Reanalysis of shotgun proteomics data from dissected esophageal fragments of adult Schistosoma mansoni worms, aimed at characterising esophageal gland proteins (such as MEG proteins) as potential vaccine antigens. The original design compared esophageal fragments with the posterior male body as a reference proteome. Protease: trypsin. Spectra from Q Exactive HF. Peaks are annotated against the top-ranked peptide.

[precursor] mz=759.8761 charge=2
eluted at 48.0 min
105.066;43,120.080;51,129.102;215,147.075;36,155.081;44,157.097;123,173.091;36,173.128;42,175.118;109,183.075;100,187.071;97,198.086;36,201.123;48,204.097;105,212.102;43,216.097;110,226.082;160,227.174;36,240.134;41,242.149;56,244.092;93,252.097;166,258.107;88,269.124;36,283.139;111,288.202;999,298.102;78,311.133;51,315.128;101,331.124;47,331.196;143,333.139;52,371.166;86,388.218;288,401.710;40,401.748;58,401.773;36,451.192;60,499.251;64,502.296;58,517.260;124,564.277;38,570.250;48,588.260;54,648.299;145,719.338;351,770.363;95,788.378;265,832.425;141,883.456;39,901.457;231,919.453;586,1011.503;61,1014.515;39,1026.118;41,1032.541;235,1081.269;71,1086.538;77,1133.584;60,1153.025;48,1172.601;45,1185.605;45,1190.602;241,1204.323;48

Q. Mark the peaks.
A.
ion	m/z
y_3 +PSK	331.196
y_4 +G	388.218
y_5 +E	517.260
y_6 +M	648.299
y_7 +A	719.338
y_8 +I	832.425
y_9 +S	919.453
y_10 +L	1032.541
y_11 +T	1133.584
y_12 +G	1190.602
b_3 +EAG	258.107
y_1-H2O	129.102
y_5-H2O	499.251
y_12-H2O	1172.601
b_2-H2O	183.075
b_4-H2O	311.133
a_2	173.091
int. GP	155.081
int. LS-CO	173.128
int. EG	187.071
int. LS	201.123

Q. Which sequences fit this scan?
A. EAGAGTLSIAMEGPSK, 99%
Probable second peptide in the scan: SQDKESLLQGVENA (2+, m/z 759.38): y_2 204.097, b_2 216.097, b_3 331.124, y_3 333.139, b_5 588.260, b_7 788.378, b_8 901.457, b_10 1086.538, b_11 1185.605